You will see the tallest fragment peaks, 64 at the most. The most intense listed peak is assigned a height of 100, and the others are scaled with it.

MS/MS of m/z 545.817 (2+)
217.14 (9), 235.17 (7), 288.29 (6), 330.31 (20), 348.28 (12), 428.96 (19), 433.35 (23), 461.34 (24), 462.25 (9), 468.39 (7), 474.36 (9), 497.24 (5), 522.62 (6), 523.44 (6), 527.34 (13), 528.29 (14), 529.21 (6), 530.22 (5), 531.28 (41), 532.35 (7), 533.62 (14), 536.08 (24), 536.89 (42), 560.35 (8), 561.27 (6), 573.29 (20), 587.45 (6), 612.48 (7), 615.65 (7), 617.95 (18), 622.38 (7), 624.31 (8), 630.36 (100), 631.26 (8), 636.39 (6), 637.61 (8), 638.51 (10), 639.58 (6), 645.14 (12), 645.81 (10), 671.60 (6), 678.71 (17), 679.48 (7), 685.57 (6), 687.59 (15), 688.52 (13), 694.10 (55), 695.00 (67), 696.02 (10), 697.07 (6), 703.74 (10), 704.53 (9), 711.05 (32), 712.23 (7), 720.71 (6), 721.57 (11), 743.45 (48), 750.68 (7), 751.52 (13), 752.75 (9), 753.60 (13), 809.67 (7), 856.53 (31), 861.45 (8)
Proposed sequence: FSLIVNELR
P(correct): 0.50
Other contenders: FSLLVNELR (confidence 0.50)
These differ only by I and L, which have the same mass.
Precursor neutral mass: 1089.619 Da
Peak assignments (top candidate):
288.29  y2
531.28  y4
630.36  y5
743.45  y6
856.53  y7
428.96  y7²⁺
235.17  b2
348.28  b3
461.34  b4
560.35  b5
217.14  b2-H2O
536.89  precursor-H2O²⁺
462.25  b4 M+1
631.26  y5 M+1

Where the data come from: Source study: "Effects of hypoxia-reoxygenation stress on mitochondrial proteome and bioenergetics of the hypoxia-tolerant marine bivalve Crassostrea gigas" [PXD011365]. Organism of origin: Magallana gigas. The sample: material: gill mitochondria; extract: phosphoprotein-enriched mitochondrial proteins. The protease used was trypsin. Fragment m/z values are accurate only to about 0.5.